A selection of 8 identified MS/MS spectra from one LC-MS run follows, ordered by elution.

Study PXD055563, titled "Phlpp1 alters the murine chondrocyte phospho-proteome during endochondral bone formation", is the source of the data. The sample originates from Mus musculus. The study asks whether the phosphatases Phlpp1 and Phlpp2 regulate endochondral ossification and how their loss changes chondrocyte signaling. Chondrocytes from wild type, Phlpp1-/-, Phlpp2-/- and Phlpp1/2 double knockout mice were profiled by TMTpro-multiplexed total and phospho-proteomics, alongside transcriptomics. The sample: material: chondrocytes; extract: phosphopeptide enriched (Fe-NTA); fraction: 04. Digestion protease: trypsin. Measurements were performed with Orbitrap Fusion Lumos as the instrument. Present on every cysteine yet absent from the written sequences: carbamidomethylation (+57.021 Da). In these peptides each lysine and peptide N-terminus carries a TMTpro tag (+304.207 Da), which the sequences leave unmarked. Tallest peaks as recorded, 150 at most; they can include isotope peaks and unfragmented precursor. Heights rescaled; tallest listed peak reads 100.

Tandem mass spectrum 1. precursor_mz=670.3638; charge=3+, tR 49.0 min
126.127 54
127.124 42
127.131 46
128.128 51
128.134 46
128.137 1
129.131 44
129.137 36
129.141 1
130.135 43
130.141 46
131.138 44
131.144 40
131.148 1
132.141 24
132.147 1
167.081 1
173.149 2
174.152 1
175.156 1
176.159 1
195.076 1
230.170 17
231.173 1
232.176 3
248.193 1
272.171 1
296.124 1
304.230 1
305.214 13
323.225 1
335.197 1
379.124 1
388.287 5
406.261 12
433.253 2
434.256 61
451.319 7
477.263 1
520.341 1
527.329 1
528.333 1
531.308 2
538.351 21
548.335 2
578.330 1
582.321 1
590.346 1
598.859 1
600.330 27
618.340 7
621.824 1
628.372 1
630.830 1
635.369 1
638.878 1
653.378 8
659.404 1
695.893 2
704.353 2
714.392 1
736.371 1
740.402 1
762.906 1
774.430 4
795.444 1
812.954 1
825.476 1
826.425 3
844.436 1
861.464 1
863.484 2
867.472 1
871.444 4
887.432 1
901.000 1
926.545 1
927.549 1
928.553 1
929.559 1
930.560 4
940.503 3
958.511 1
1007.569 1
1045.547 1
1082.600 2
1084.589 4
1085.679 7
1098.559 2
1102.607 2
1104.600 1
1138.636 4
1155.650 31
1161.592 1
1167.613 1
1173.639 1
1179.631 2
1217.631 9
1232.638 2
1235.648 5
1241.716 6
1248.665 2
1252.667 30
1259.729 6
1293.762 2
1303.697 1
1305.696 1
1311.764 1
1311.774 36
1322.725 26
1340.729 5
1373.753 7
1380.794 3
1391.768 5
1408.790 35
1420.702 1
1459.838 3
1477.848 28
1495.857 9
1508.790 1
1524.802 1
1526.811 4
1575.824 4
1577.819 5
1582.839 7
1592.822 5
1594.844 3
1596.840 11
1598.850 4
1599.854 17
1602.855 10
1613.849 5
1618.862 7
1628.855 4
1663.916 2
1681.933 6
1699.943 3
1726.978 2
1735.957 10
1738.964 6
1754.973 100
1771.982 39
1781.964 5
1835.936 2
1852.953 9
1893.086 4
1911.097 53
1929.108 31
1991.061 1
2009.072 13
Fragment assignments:
451.32	y1 +K
1575.82	y8
434.26	b1 +E
531.31	b2 +P
618.34	b3 +S
844.44	b5 +PE
638.88	b6^2 +K
1391.77	b7 +N(deam)
520.34	y2-98
635.37	y3-98
598.86	y5-98^2
1293.76	y6-98
1380.79	y7-98
1477.85	y8-98
600.33	b3-18
826.43	b5-18
1373.75	b7-18
406.26	a1
590.35	a3
2009.07	precursor
305.21	whole tag
126.13	reporter ion
127.12	reporter ion
127.13	reporter ion
128.13	reporter ion
128.13	reporter ion
128.14	reporter ion
129.13	reporter ion
129.14	reporter ion
129.14	reporter ion
130.14	reporter ion
130.14	reporter ion
131.14	reporter ion
131.14	reporter ion
131.15	reporter ion
132.14	reporter ion
132.15	reporter ion
Plausible peptides:
1) EPSPEKN(deam)S(ph)K, probability 0.90
Chemical formula: C66[13C]21H145N14[15N]6O30P
Monoisotopic mass: 2008.0700 Da
Precursor mass error: -0.2 ppm
Protein's organism: Mus musculus
Order not shown by the fragments: P4-E5

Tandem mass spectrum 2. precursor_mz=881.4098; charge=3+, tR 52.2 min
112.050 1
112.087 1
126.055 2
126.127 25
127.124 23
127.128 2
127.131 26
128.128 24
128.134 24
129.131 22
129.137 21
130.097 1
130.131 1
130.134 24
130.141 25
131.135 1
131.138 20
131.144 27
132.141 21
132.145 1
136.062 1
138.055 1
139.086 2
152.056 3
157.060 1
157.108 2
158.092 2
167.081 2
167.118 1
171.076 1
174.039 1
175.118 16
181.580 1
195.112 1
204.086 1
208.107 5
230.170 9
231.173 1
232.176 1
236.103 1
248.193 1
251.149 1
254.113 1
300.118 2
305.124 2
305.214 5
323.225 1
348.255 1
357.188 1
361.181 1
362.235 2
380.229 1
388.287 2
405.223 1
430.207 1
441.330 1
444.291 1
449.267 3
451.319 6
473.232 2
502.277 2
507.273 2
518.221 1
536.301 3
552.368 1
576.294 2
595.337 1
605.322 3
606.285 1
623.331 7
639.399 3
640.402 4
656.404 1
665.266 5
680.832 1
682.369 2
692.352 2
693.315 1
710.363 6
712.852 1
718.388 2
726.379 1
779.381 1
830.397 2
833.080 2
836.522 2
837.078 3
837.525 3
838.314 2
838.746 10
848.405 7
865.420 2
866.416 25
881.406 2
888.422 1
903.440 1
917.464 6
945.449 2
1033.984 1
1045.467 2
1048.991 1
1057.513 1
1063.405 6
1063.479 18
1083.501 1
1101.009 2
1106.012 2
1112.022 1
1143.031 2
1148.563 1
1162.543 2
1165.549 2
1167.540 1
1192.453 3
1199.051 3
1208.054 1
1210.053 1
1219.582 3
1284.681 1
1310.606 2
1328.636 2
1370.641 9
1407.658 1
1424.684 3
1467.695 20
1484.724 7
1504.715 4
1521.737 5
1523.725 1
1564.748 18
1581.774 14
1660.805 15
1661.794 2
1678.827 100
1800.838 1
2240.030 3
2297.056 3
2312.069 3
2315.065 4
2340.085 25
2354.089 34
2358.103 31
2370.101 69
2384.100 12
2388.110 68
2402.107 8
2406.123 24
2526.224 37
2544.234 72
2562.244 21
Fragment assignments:
175.12	y1 +R
361.18	y3 +GE
606.29	y6 +ASS
693.32	y7 +S
1063.48	y10 +PWS
1219.58	y11 +R
1484.72	y14 +PPA
1581.77	y15 +P
1678.83	y16 +P
362.24	b1 +G
449.27	b2 +S
536.30	b3 +S
623.33	b4 +S
710.36	b5 +S
157.11	y1-18
158.09	y1-17
430.21	y4-18
518.22	y5-17
1045.47	y10-18
1370.64	y13-17
1467.70	y14-17
1564.75	y15-17
1660.81	y16-18
605.32	b4-18
692.35	b5-18
779.38	b6-18
866.42	b7-98
595.34	a4
682.37	a5
881.41	precursor^3
167.12	int PP-28
195.11	int PP
112.09	R-17 immonium
305.21	whole tag
126.13	reporter ion
127.12	reporter ion
127.13	reporter ion
127.13	reporter ion
128.13	reporter ion
128.13	reporter ion
129.13	reporter ion
129.14	reporter ion
130.13	reporter ion
130.13	reporter ion
130.14	reporter ion
131.14	reporter ion
131.14	reporter ion
131.14	reporter ion
132.14	reporter ion
132.15	reporter ion
Plausible peptides:
1) GSSSSSS(ph)PPPPARPWSSASSGER, probability 0.90
2) GSSSSS(ph)SPPPPARPWSSASSGER, probability 0.10
Localization is not certain.
Chemical formula: C101[13C]7H170N31[15N]2O42P
Monoisotopic mass: 2641.2094 Da
Precursor mass error: -0.7 ppm
Protein's organism: Mus musculus
Order not shown by the fragments: S6-S7, P10-A12, P14-S16, A18-S20, G21-E22

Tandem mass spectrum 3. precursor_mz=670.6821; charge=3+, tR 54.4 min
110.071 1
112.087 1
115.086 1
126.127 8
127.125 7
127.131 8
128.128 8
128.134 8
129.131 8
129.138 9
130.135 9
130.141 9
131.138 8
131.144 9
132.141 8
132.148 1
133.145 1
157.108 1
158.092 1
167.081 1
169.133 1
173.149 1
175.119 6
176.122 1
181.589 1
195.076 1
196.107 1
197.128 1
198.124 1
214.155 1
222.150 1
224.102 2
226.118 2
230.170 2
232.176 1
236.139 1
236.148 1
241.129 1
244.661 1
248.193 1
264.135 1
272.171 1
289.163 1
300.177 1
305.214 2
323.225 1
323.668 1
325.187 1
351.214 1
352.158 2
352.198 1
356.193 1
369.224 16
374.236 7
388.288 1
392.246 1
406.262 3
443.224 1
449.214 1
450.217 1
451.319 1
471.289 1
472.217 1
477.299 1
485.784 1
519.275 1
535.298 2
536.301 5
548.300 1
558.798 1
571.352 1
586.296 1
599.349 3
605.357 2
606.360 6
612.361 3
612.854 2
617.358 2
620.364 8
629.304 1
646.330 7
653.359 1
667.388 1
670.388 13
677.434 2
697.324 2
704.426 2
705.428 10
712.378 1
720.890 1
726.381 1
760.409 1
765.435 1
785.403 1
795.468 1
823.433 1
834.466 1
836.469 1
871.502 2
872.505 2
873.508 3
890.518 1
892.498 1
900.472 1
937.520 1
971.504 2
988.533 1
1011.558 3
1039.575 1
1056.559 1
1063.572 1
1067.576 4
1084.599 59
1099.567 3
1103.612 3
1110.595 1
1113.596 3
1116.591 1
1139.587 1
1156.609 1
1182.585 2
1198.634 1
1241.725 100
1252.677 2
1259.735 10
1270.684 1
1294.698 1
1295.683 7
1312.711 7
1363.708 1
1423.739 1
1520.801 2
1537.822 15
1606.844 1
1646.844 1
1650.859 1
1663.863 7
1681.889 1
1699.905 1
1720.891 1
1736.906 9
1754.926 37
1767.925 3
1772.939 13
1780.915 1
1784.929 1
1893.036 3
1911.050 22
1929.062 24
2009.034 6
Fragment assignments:
175.12	y1 +R
289.16	y2 +N
646.33	y5 +PPY
323.67	y5^2
988.53	y8 +SVR
1116.59	y9 +Q
558.80	y9^2
1312.71	y11 +PV
720.89	y12^2 +Q
1537.82	y13 +P
472.22	b1 +S(ph)
697.32	b3 +PQ
1363.71	b9
157.11	y1-18
158.09	y1-17
629.30	y5-17
785.40	y6-17
971.50	y8-17
1099.57	y9-17
1198.63	y10-17
1294.70	y11-18
1295.68	y11-17
1423.74	y12-17
712.38	y12-17^2
1520.80	y13-17
760.41	y13-18^2
471.29	b2-98
599.35	b3-98
795.47	b5-98
2009.03	precursor
112.09	R-17 immonium
305.21	whole tag
126.13	reporter ion
127.13	reporter ion
127.13	reporter ion
128.13	reporter ion
128.13	reporter ion
129.13	reporter ion
129.14	reporter ion
130.14	reporter ion
130.14	reporter ion
131.14	reporter ion
131.14	reporter ion
132.14	reporter ion
132.15	reporter ion
133.15	reporter ion
176.12	y1+i
Plausible peptides:
1) S(ph)PQPVQSVRPPYNR selected as M+1, probability 0.90
Chemical formula: C79[13C]7H139N24[15N]2O27P
Monoisotopic mass: 2008.0216 Da
Protein's organism: Mus musculus
Order not shown by the fragments: P4-V5, S7-R9, P10-Y12

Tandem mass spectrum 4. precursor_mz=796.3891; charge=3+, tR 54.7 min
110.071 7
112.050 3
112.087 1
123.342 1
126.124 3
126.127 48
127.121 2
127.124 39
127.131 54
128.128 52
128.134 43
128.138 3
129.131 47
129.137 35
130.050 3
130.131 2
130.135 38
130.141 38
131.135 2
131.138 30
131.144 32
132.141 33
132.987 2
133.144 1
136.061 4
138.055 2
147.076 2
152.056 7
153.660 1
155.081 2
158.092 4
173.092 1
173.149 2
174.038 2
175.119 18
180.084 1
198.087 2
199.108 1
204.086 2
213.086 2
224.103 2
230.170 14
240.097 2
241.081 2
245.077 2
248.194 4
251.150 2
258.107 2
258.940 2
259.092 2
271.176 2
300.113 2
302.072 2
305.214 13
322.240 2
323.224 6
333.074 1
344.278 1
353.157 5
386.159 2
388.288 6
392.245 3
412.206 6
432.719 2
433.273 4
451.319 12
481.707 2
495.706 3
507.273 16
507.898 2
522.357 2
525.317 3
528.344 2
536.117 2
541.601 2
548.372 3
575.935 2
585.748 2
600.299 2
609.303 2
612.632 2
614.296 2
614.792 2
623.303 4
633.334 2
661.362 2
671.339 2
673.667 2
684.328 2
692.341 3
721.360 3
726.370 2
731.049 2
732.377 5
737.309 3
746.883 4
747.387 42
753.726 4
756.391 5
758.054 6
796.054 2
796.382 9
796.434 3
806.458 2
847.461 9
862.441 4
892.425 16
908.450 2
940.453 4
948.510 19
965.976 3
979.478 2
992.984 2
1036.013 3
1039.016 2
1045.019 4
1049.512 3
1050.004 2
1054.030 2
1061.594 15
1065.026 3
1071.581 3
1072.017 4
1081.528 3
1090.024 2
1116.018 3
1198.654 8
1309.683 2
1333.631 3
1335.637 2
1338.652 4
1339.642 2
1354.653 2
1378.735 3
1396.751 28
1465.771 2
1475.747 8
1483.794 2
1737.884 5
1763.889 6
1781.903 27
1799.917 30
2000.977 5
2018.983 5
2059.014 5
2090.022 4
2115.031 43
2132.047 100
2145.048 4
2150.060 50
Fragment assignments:
175.12	y1 +R
661.36	y6
847.46	y8 +VS
948.51	y9 +T
1061.59	y10 +L
1198.65	y11 +H
1396.75	y13 +PT
940.45	y16^2 +CRS(ph)
392.25	b1 +S
507.27	b2 +D
412.21	b4^2 +CR
495.71	b5^2 +S(ph)
158.09	y1-17
271.18	y2-17
1378.74	y13-18
1465.77	y14-98
1781.90	y16-98
892.43	b5-98
585.75	b7-18^2
614.30	b8-98^2
721.36	b10-98^2
908.45	b14-98^2
2000.98	b16-98
796.05	precursor^3
110.07	H immonium
112.09	R-17 immonium
305.21	whole tag
126.12	reporter ion
126.13	reporter ion
127.12	reporter ion
127.12	reporter ion
127.13	reporter ion
128.13	reporter ion
128.13	reporter ion
128.14	reporter ion
129.13	reporter ion
129.14	reporter ion
130.13	reporter ion
130.14	reporter ion
130.14	reporter ion
131.14	reporter ion
131.14	reporter ion
131.14	reporter ion
132.14	reporter ion
133.14	reporter ion
614.79	b8-98^2+i
796.38	precursor^3+i
Plausible peptides:
1) SDCRS(ph)PTHLTVSSTNALR selected as M+1, probability 0.99
Chemical formula: C88[13C]7H162N29[15N]2O36PS
Monoisotopic mass: 2385.1433 Da
Protein's organism: Mus musculus
Order not shown by the fragments: C3-R4, P6-T7, V11-S12, S13-L17

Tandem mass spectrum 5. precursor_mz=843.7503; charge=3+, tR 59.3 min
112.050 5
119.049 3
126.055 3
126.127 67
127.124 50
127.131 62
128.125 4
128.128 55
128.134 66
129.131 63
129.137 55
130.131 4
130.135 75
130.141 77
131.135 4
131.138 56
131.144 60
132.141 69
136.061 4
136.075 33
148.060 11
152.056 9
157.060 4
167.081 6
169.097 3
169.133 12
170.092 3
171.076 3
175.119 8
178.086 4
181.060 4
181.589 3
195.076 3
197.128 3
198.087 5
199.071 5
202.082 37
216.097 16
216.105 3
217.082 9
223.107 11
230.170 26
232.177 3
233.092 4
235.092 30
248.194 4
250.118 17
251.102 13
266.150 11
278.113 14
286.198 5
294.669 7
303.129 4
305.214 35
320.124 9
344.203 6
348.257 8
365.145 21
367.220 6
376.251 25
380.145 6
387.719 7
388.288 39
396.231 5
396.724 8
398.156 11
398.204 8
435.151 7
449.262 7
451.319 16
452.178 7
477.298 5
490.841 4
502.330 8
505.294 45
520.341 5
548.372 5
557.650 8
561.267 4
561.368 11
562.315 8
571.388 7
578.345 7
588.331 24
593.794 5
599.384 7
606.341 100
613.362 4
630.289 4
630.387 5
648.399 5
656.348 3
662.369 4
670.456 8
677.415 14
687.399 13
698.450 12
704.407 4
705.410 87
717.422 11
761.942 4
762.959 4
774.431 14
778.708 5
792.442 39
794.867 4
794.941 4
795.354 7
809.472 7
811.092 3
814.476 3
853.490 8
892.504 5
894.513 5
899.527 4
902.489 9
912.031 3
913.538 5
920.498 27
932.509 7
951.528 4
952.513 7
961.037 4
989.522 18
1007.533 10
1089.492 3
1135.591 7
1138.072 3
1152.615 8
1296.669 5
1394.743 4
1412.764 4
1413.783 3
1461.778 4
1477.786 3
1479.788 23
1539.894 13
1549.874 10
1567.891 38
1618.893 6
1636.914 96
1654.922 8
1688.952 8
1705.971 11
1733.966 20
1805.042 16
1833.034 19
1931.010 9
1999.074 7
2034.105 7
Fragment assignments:
148.06	y1 +E
235.09	y2 +S
398.16	y3 +Y
795.35	y7
376.25	b1 +A
505.29	b2 +E
606.34	b3 +T
705.41	b4 +V
792.44	b5 +S
920.50	b6 +Q
1007.53	b7 +S
1135.59	b8 +Q
1567.89	b9 +K
1931.01	b12 +S(ph)PV
217.08	y2-18
380.15	y3-18
1296.67	y9-98
588.33	b3-18
687.40	b4-18
774.43	b5-18
902.49	b6-18
989.52	b7-18
1549.87	b9-18
1636.91	b10-98
1733.97	b11-98
1833.03	b12-98
2034.11	b14-98
348.26	a1
477.30	a2
578.35	a3
677.42	a4
892.50	a6
1539.89	a9
811.09	precursor-98^3
169.13	int PV-28
197.13	int PV
198.09	int SQ-18
202.08	int SN
216.10	int SQ
223.11	int YS-28
233.09	int YS-18
250.12	int NY-28
251.10	int YS
278.11	int NY
303.13	int SQS
365.15	int SNY
398.20	int PVSN
452.18	int SNYS
561.27	int PVSNY
561.37	int QK
630.39	int SQK-18
648.40	int SQK
136.08	Y immonium
305.21	whole tag
126.13	reporter ion
127.12	reporter ion
127.13	reporter ion
128.13	reporter ion
128.13	reporter ion
128.13	reporter ion
129.13	reporter ion
129.14	reporter ion
130.13	reporter ion
130.14	reporter ion
130.14	reporter ion
131.14	reporter ion
131.14	reporter ion
131.14	reporter ion
132.14	reporter ion
Plausible peptides:
1) AETVSQSQKS(ph)PVSNYSE, probability 0.95
Chemical formula: C92[13C]14H172N23[15N]4O41P
Monoisotopic mass: 2528.2293 Da
Precursor mass error: -0.1 ppm
Protein's organism: Mus musculus
Specificity: one end was not made by the enzyme
Order not shown by the fragments: P11-V12, S13-N14

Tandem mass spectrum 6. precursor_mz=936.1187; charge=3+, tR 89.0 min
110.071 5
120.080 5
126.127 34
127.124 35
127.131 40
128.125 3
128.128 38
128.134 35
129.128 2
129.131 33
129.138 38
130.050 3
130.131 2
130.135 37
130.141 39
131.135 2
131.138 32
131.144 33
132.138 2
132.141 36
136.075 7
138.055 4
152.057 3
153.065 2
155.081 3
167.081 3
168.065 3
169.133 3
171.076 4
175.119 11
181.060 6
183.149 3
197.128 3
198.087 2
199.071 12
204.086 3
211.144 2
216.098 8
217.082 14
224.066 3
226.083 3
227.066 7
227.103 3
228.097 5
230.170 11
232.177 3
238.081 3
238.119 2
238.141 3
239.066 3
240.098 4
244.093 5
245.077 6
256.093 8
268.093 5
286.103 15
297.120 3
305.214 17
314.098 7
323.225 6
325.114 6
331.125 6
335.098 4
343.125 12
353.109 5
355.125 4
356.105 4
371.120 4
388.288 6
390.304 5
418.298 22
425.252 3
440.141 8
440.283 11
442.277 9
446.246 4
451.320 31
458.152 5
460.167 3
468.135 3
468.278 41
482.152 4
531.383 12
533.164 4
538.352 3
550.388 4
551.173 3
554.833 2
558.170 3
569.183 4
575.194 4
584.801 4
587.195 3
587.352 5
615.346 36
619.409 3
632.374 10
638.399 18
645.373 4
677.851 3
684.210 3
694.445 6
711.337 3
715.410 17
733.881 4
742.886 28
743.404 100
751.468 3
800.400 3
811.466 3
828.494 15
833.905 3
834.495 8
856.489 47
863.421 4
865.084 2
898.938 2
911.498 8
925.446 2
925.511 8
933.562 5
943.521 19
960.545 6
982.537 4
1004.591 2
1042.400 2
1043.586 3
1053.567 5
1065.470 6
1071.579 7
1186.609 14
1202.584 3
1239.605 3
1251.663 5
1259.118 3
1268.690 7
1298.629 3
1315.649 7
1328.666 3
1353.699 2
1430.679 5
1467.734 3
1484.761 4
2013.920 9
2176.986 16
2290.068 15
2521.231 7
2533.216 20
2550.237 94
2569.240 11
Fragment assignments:
175.12	y1 +R
442.28	y4 +PLG
638.40	y6 +PV
554.83	y11^2
1268.69	y12 +C
1484.76	y14 +SE
742.89	y14^2
800.40	y15^2 +D
418.30	b1 +L
531.38	b2 +L
694.45	b3 +Y
751.47	b4 +G
911.50	b5 +C
982.54	b6 +A
425.25	y4-17
834.50	y8-17
933.56	y9-17
1004.59	y10-17
1251.66	y12-17
1467.73	y14-17
733.88	y14-18^2
863.42	y17-98^2
898.94	y18-98^2
2013.92	y20-98
2176.99	y21-98
2290.07	y22-98
390.30	a1
136.08	Y immonium
305.21	whole tag
126.13	reporter ion
127.12	reporter ion
127.13	reporter ion
128.13	reporter ion
128.13	reporter ion
128.13	reporter ion
129.13	reporter ion
129.13	reporter ion
129.14	reporter ion
130.13	reporter ion
130.14	reporter ion
130.14	reporter ion
131.14	reporter ion
131.14	reporter ion
131.14	reporter ion
132.14	reporter ion
132.14	reporter ion
Plausible peptides:
1) LLYGCAGS(ph)DSECSAVGRPVPLGR selected as M+1, probability 0.99
Chemical formula: C109[13C]7H191N32[15N]2O40PS2
Monoisotopic mass: 2804.3311 Da
Protein's organism: Mus musculus
Order not shown by the fragments: G7-S8, S10-E11, S13-R17, P18-V19, P20-G22

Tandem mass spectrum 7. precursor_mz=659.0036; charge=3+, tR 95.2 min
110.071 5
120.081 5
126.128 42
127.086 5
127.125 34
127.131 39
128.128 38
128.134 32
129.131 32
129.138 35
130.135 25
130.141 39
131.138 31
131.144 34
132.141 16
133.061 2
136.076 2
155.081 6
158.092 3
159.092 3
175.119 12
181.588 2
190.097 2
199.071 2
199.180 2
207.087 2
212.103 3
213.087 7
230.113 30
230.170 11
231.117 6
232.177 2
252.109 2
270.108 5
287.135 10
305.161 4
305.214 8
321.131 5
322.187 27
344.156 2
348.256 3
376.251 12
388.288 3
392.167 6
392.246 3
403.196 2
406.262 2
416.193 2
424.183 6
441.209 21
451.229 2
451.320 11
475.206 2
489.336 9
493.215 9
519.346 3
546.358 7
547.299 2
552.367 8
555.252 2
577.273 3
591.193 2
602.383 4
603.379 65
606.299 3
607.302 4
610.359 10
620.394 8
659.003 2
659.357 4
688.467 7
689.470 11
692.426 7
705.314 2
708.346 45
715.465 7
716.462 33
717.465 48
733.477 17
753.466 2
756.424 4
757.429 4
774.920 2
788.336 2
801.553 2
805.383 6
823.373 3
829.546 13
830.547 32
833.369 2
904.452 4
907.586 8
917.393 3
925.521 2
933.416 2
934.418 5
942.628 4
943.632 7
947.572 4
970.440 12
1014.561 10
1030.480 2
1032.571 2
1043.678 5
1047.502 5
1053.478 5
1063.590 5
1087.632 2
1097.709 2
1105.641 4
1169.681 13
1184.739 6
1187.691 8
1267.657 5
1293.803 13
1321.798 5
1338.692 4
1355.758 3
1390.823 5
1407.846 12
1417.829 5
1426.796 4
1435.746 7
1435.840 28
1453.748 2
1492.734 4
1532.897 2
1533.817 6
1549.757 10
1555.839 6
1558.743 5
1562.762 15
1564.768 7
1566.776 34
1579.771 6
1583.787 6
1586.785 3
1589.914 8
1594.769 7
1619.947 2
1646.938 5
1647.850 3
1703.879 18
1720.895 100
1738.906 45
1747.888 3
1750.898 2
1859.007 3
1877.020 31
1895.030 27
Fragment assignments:
175.12	y1 +R
322.19	y2 +F
451.23	y3 +E
708.35	y5 +WA
823.37	y6 +D
970.44	y7 +F
392.25	b1 +S
1267.66	b5
1453.75	b6 +W
158.09	y1-17
305.16	y2-17
1053.48	y8-98
907.59	b3-98
1169.68	b5-98
1355.76	b6-98
1426.80	b7-98
1555.84	b8-98
659.00	precursor^3
120.08	F immonium
159.09	W immonium
305.21	whole tag
126.13	reporter ion
127.13	reporter ion
127.13	reporter ion
128.13	reporter ion
128.13	reporter ion
129.13	reporter ion
129.14	reporter ion
130.14	reporter ion
130.14	reporter ion
131.14	reporter ion
131.14	reporter ion
132.14	reporter ion
Plausible peptides:
1) SKT(ph)FDWAEFR, probability 0.98
Chemical formula: C76[13C]14H134N17[15N]4O26P
Monoisotopic mass: 1973.9898 Da
Precursor mass error: -0.4 ppm
Order not shown by the fragments: K2-T3

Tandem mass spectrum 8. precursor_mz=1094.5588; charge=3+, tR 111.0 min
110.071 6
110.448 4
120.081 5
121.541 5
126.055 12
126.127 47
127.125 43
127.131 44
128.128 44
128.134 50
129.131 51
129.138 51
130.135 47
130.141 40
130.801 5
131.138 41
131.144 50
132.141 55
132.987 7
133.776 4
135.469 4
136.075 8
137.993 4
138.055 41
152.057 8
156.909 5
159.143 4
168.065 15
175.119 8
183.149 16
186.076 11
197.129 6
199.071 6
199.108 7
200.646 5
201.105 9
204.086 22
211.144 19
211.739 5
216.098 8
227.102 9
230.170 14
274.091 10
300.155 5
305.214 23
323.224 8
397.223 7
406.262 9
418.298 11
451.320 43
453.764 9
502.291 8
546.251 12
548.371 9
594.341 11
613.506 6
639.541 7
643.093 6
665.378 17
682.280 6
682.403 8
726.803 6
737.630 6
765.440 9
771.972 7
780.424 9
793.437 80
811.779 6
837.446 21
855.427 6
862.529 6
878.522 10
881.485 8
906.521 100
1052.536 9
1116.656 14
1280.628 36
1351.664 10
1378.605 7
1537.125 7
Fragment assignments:
451.32	y1 +K
1378.61	y9
406.26	b1 +T
594.34	b3 +ST
665.38	b4 +A
793.44	b5 +Q
906.52	b6 +L
1116.66	b8 +PL
780.42	y4-98
837.45	y5-98
1052.54	y7-98
1280.63	y9-98
1351.66	y10-98
765.44	a5
878.52	a6
183.15	int LP-28
211.14	int LP
216.10	int NT
300.16	int DAI
305.21	whole tag
126.13	reporter ion
127.13	reporter ion
127.13	reporter ion
128.13	reporter ion
128.13	reporter ion
129.13	reporter ion
129.14	reporter ion
130.14	reporter ion
130.14	reporter ion
131.14	reporter ion
131.14	reporter ion
132.14	reporter ion
Plausible peptides:
1) TSTAQLPLLSNTDAIAPMSQGS(ph)MEK selected as M+2, probability 0.98
Chemical formula: C124[13C]14H234N31[15N]4O49PS2
Monoisotopic mass: 3278.6425 Da
Order not shown by the fragments: S2-T3, P7-L8, L9-A16, P17-E24